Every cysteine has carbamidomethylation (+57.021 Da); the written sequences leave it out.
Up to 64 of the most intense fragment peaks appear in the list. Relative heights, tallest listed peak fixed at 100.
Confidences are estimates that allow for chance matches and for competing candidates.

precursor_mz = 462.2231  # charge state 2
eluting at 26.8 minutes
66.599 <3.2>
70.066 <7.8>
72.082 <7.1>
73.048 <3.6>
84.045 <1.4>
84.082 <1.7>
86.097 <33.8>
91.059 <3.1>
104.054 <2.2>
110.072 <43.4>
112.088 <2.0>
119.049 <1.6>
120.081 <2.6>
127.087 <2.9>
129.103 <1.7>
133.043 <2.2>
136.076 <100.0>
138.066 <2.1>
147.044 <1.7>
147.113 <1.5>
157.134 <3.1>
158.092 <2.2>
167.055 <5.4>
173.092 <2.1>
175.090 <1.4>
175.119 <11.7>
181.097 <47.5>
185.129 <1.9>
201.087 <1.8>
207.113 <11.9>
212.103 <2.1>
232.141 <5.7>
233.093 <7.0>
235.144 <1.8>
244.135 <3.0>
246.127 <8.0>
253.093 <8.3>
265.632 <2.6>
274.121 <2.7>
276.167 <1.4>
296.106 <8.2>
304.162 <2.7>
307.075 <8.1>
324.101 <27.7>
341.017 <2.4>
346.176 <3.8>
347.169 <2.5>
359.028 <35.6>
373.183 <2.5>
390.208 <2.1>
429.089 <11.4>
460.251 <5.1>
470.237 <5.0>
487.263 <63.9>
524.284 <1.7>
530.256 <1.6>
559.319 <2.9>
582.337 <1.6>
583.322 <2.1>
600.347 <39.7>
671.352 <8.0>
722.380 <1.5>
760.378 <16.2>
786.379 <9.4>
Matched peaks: 175.12 -> y1+ | 276.17 -> y2+ | 390.21 -> y3+ | 487.26 -> y4+ | 244.14 -> y4++ | 600.35 -> y5+ | 760.38 -> y6+ | 324.10 -> b2+ | 158.09 -> y1-NH3+ | 373.18 -> y3-NH3+ | 470.24 -> y4-NH3+ | 582.34 -> y5-H2O+ | 583.32 -> y5-NH3+ | 296.11 -> a2+ | 212.10 -> int. PN | 246.13 -> int. CL-CO | 274.12 -> int. CL | 70.07 -> P immonium | 86.10 -> L/I immonium | 112.09 -> R-NH3 immonium | 133.04 -> C(cam) immonium | 136.08 -> Y immonium
Candidates:
* YCLPNTR, 99%
Chemical formula: C39H62N12O12S; Matched intensity: 56%; Bonds covered: 6 of 6; Taxon: Paracoccus denitrificans; Neutral mass: 922.432 Da

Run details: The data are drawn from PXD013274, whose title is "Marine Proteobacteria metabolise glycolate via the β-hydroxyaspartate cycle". The sample was prepared from Paracoccus denitrificans PD1222. Experimental condition: strain: PD1222; material: cells; time: mid-exponential phase; extract: SDS lysate, tryptic peptides (SP3). Proteins were cut into peptides with trypsin. Source instrument: Q Exactive.